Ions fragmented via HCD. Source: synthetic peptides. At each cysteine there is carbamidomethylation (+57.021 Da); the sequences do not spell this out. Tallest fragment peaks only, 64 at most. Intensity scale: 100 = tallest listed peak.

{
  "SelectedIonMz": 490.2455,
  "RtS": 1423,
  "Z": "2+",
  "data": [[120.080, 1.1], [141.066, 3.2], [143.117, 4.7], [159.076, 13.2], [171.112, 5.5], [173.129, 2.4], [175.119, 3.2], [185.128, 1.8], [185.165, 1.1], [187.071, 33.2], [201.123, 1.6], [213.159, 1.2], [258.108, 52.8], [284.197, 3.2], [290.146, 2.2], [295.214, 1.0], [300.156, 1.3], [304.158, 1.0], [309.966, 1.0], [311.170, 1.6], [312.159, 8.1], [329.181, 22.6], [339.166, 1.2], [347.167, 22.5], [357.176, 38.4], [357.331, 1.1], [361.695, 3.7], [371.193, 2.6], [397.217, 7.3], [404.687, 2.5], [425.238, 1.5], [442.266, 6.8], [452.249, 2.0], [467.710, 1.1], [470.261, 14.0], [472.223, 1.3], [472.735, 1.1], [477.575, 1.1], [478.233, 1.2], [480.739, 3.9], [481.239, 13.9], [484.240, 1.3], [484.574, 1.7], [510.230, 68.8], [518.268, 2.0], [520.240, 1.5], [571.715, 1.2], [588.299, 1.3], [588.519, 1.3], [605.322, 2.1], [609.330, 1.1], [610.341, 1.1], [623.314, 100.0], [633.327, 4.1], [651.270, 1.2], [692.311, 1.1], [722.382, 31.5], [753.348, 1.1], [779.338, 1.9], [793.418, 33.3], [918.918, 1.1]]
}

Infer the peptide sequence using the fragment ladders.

Precursor m/z 490.2455, charge 2+, neutral mass 978.476 Da.

y series, C-terminal residue first, counted from water plus a proton (19.018):
y1 175.119: +156.101 = R
y2 290.146: +115.027 = D
y3 347.167: +57.021 = G
y4 510.230: +163.063 = Y
y5 623.314: +113.084 = L/I
y6 722.382: +99.068 = V
y7 793.418: +71.036 = A
Difference between MH+ and the last y ion: 186.07 = tentatively W, or A + D, or E + G, order unknown

Reading the b ions from the N-terminus, with a proton (1.007) as the start:
b? 187.071: +186.064 = tentatively W, or A + D, or E + G, order unknown
b? 258.108: +71.037 = A
b? 357.176: +99.068 = V
b? 470.261: +113.085 = L/I
b? 633.327: +163.066 = Y
Gap from the last b ion to MH+ - H2O: 328.15 = a stretch that the mass alone does not identify

Partial sequence: <gap 186.064>AVLYGDR. L = Leu or Ile.

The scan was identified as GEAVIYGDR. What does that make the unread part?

186.064: GE, 186.064 by calculation
Its calculated mass is 978.477 Da, and the precursor gives 978.476.

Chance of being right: 99%
Interpreted peaks:
- 143.117: internal AV-28
- 159.076: a2
- 171.112: internal AV
- 175.119: y1
- 185.165: internal VI-28
- 187.071: b2
- 213.159: internal VI
- 258.108: b3
- 284.197: internal AVI
- 290.146: y2
- 300.156: internal EAV
- 312.159: y5(2+)
- 329.181: a4
- 339.166: b4-18
- 347.167: y3
- 357.176: b4
- 361.695: y6(2+)
- 397.217: y7(2+)
- 442.266: a5
- 452.249: b5-18
- 470.261: b5
- 481.239: p-18(2+)
- 510.230: y4
- 623.314: y5
- 633.327: b6
- 722.382: y6
- 793.418: y7